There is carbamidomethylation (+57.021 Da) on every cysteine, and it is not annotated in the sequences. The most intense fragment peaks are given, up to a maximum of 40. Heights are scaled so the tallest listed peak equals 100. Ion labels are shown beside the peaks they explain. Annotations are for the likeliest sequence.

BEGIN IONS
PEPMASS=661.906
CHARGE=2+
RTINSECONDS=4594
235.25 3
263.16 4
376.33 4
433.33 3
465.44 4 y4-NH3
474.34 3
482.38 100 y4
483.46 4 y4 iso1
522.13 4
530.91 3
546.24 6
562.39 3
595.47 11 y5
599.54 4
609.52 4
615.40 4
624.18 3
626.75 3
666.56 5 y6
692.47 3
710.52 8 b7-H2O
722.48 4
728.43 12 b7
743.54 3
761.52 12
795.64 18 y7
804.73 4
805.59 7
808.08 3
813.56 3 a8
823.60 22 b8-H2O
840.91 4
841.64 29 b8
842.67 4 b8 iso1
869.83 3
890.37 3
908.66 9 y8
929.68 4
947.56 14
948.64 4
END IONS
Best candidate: LTSILEAIPPIR
Certainty: strong
Calculated monoisotopic mass: 1321.7969 Da; Intensity explained: 66%; Bond coverage: 5 of 11; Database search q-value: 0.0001

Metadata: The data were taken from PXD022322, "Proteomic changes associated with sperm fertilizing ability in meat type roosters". Organism: Gallus gallus. Experimental condition: material: spermatozoa. Proteins were cut into peptides with trypsin. Instrument = LTQ Orbitrap Velos. Fragment m/z values are accurate only to about 0.5.